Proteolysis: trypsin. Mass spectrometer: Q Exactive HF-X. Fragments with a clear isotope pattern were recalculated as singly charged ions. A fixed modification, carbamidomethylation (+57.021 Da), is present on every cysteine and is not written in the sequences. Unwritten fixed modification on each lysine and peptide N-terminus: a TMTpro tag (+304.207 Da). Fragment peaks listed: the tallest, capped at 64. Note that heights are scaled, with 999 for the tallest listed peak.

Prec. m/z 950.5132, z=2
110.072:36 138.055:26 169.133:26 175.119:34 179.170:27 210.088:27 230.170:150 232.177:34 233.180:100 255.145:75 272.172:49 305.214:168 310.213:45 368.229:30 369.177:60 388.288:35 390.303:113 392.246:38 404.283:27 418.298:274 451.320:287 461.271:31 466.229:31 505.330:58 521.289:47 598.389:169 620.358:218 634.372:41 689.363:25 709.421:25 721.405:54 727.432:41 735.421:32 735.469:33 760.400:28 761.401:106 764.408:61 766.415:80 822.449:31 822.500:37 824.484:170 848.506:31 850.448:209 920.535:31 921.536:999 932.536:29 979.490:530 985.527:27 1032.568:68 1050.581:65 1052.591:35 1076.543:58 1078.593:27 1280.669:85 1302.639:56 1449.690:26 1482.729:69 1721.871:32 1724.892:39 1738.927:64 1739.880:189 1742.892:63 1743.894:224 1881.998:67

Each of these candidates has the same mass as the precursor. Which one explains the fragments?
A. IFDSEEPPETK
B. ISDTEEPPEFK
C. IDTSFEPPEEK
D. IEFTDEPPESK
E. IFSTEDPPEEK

ISDTEEPPEFK, choice B.

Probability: 99%
Fragment matches: 305.214 [intact tag], 390.303 [a1], 418.298 [b1], 451.320 [y1], 461.271 [y5^2], 505.330 [b2], 598.389 [y2], 620.358 [b3], 709.421 [y3-18], 721.405 [b4], 727.432 [y3], 822.449 [a5], 824.484 [y4], 850.448 [b5], 921.536 [y5], 979.490 [b6], 1032.568 [y6-18], 1050.581 [y6], 1076.543 [b7], 1280.669 [y8], 1302.639 [b9], 1482.729 [y10]